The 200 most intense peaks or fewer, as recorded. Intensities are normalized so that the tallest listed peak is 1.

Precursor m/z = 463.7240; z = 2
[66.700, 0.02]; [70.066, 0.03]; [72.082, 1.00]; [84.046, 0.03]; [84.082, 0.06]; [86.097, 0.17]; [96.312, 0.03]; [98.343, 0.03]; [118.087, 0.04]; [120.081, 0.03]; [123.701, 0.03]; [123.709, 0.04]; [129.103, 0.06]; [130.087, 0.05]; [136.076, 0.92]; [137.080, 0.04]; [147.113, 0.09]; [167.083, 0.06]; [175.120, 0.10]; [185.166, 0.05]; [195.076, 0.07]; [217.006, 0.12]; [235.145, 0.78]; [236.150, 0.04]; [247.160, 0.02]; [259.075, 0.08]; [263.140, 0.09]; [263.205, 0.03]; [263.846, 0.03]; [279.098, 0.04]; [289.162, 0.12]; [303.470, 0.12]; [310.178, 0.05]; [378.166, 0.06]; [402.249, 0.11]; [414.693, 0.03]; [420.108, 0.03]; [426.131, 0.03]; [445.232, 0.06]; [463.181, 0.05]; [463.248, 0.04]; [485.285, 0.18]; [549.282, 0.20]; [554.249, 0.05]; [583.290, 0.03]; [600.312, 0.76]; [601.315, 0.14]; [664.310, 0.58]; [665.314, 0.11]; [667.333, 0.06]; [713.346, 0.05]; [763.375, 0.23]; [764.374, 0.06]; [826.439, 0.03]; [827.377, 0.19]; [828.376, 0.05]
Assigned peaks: 175.120 y1; 289.162 y2; 402.249 y3; 549.282 y4; 664.310 y5; 827.377 y6; 263.140 b2; 378.166 b3; 485.285 y4-CH4SO; 600.312 y5-CH4SO; 763.375 y6-CH4SO; 235.145 a2; 279.098 internal YD; 426.131 internal YDM[Oxidation]; 72.082 imm V; 86.097 imm L/I; 136.076 imm Y; 137.080 imm Y isotope; 236.150 a2 isotope; 601.315 y5-CH4SO isotope; 665.314 y5 isotope; 764.374 y6-CH4SO isotope; 828.376 y6 isotope
Assignment: VYDM[Oxidation]INR
Match probability: 0.99
PTMs: oxidation on M4
Precursor mass error: +0.7 ppm
Share of listed intensity explained: 79%
Cleavages seen: 6 of 6
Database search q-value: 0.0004
Neutral mass: 925.433 Da
Stretches of unproven order: none

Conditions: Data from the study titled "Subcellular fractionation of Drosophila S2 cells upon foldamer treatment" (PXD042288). Sample organism: Drosophila melanogaster. Recorded for this sample: material: cultured cells; medium: Schneider's Drosophila medium; time: 48 h. Digestion was done with trypsin. Measured on Q Exactive HF (HCD).